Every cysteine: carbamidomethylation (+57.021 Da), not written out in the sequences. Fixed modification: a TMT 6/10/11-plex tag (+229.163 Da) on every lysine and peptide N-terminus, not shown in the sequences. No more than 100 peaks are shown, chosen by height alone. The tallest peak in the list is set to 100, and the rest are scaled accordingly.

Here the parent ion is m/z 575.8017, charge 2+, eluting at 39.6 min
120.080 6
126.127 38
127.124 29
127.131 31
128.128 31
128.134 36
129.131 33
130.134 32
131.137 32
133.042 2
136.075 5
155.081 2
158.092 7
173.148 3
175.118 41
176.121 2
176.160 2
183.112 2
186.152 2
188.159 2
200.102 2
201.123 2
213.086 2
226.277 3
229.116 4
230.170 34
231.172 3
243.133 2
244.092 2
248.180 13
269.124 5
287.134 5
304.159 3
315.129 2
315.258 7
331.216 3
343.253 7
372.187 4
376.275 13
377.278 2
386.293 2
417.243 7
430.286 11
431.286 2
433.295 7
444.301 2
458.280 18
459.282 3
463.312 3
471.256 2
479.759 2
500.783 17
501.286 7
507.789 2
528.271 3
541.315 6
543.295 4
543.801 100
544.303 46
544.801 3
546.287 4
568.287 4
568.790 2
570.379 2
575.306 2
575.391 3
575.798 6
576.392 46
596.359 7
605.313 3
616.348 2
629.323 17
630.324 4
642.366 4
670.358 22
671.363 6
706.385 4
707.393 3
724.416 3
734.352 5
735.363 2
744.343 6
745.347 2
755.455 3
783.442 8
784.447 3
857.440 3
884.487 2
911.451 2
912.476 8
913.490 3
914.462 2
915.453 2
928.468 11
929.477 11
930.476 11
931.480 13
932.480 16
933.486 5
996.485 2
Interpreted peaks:
175.118	y1 +R
304.159	y2 +E
417.243	y3 +I
546.287	y4 +E
343.253	b1 +L
458.280	b2 +D
605.313	b3 +M[+15.9949]
734.352	b4 +E
158.092	y1-NH3
287.134	y2-NH3
528.271	y4-H2O
629.323	y5-CH4SO
541.315	b3-CH4SO
670.358	b4-CH4SO
783.442	b5-CH4SO
315.258	a1
430.286	a2
543.801	prec-CH4SO(2+)
575.798	prec(2+)
230.170	tag ion
126.127	reporter ion
127.124	reporter ion
127.131	reporter ion
128.128	reporter ion
128.134	reporter ion
129.131	reporter ion
130.134	reporter ion
131.137	reporter ion
176.121	y1 isotope
231.172	tag ion isotope
431.286	a2 isotope
459.282	b2 isotope
544.303	prec-CH4SO(2+) isotope
544.801	prec-CH4SO(2+) 2nd isotope
630.324	y5-CH4SO isotope
671.363	b4-CH4SO isotope
784.447	b5-CH4SO isotope
Suggested sequence: LDM[+15.9949]EIER
Conf.: 0.99
Formula: C45[13C]4H84N11[15N]O17S | Matched intensity: 67% | Bonds covered: 6 of 6 | Source protein: Cytoplasmic dynein 1 heavy chain 1 (DYNC1H1, Q14204) | Position in protein: 903-909 | Order not fixed by the main ion series: none

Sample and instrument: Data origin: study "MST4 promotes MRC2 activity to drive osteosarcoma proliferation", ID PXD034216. Source species: Homo sapiens. Proteins were digested with trypsin. Acquisition details: instrument Orbitrap Fusion, fragmentation HCD.